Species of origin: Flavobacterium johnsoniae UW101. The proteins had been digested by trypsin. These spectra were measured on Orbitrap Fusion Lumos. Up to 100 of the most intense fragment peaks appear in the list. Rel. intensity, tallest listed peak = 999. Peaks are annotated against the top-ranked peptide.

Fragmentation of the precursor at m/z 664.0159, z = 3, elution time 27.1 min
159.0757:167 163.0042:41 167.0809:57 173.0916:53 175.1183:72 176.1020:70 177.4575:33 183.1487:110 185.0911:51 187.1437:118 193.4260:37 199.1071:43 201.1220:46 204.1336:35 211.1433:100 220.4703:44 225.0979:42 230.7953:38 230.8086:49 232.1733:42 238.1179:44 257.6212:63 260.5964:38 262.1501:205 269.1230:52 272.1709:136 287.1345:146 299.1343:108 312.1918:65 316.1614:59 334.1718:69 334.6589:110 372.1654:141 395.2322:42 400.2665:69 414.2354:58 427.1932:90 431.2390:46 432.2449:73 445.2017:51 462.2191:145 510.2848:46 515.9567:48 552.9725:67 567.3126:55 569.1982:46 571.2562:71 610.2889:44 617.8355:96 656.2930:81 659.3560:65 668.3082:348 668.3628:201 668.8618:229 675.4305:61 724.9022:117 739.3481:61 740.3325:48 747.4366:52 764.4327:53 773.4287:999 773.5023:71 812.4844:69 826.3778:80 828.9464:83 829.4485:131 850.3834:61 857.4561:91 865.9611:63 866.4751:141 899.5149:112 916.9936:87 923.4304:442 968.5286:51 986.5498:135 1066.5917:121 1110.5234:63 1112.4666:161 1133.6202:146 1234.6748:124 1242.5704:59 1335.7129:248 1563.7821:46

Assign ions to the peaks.
175.1183 is y1+, 272.1709 is y2+, 400.2665 is y3+, 675.4305 is y5+, 812.4844 is y6+, 899.5149 is y7+, 986.5498 is y8+, 1133.6202 is y9+, 567.3126 is y9++, 1234.6748 is y10+, 617.8355 is y10++, 1335.7129 is y11+, 668.3628 is y11++, 724.9022 is y12++, 773.4287 is y13++, 865.9611 is y15++, 159.0757 is b2+, 445.2017 is b5+, 968.5286 is y8-H2O+, 659.3560 is y11-H2O++, 828.9464 is y14-NH3++, 857.4561 is y15-NH3++, 299.1343 is b4-H2O+, 427.1932 is b5-H2O+, 173.0916 is internal-AT, 183.1487 is internal-PI-CO, 211.1433 is internal-PI, 225.0979 is internal-SH, 269.1230 is internal-TGQ-H2O, 287.1345 is internal-TGQ, 312.1918 is internal-PIT, 372.1654 is internal-SHF, 668.8618 is y11++ iso1, 829.4485 is y14-NH3++ iso1

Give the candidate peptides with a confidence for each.
SATGQPITTFSSHFKKPR, probability 90%

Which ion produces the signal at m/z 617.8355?
The peak at m/z 617.8355 comes from y10++, that is, the last 10 residues (TFSSHFKKPR), charge 2+.

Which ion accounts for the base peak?
The peak at m/z 773.4287 is assigned to y13++, which represents the last 13 residues (PITTFSSHFKKPR), charge 2+.